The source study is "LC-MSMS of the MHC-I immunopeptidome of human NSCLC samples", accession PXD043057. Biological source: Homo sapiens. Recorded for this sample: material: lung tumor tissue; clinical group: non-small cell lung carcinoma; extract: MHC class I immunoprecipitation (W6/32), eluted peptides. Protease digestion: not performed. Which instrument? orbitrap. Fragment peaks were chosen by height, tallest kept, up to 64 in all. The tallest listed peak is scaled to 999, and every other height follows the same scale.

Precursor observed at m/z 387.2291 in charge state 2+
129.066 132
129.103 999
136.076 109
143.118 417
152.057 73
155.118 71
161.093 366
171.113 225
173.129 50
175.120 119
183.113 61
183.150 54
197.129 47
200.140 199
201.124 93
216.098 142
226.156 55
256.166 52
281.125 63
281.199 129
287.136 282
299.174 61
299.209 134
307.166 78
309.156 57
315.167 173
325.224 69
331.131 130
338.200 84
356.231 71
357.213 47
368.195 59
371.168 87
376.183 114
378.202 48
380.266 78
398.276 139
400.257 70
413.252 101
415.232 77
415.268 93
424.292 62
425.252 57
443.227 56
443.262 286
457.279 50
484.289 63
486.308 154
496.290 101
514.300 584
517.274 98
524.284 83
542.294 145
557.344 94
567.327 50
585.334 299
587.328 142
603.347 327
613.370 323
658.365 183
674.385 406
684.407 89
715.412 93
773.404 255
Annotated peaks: y2 = 161.093, y5 = 376.183, y7 = 603.347, y8 = 674.385, b2 = 171.113, b3 = 299.209, b4 = 398.276, b7 = 613.370, b8 = 684.407, y7-H2O = 585.334, b3-H2O = 281.199, b4-H2O = 380.266, a2 = 143.118, TGG internal = 216.098, TGGA internal = 287.136, VTGG internal = 315.167, AKVT internal = 400.257
Putative peptide: VAKVTGGAA
Estimated confidence: firm, 99%
Mods: none
Calculated monoisotopic mass: 772.4443 Da
Share of listed intensity explained: 39%
Bonds covered: 6 of 8
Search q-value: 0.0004
Organism: Homo sapiens